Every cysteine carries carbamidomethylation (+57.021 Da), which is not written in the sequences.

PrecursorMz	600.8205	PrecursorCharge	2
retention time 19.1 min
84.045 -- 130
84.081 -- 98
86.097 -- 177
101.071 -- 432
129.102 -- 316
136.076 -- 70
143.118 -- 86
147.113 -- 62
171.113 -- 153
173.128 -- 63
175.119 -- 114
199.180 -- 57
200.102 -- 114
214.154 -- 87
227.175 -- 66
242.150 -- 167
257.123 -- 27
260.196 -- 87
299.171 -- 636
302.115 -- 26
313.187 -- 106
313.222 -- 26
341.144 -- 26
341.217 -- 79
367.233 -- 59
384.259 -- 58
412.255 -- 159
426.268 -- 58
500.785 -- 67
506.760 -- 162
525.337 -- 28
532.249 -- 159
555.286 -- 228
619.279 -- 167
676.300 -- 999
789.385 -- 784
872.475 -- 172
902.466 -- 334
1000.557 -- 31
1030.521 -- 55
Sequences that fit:
1) VAQILGSGGNER (near certain, 99%)
Mods: none
Formula: C49H85N17O18
Error: +0.5 ppm
Share of listed intensity explained: 79%
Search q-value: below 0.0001
Protein: Kinesin light chain (NEZAVI_LOCUS10150, A0A9P0HFL3)
Organism: Nezara viridula
Precursor neutral mass: 1199.626 Da
Order taken from the database: V1-A2, G8-E11
Ion assignments: Imm-E-H2O 84.05, Imm-L/I 86.10, Imm-Q 101.07, a2 143.12, b2 171.11, y1 175.12, int. IL-CO 199.18, int. AQ 200.10, int. QI-CO 214.15, int. IL 227.18, int. QI 242.15, b3 299.17, int. AQI 313.19, a4 384.26, b4 412.26, int. AQIL 426.27, y10-H2O++ 506.76, b5 525.34, y5 532.25, y6 619.28, y7 676.30, y8 789.39, y9 902.47, y10 1030.52

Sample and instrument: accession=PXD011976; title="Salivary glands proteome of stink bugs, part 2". The sample was obtained from Nezara viridula. Sample conditions: material: salivary glands; sex and stage: mature female; extract: soluble protein extract, trypsin digest. The peptides come from proteins digested with trypsin. The instrument was Q Exactive Plus.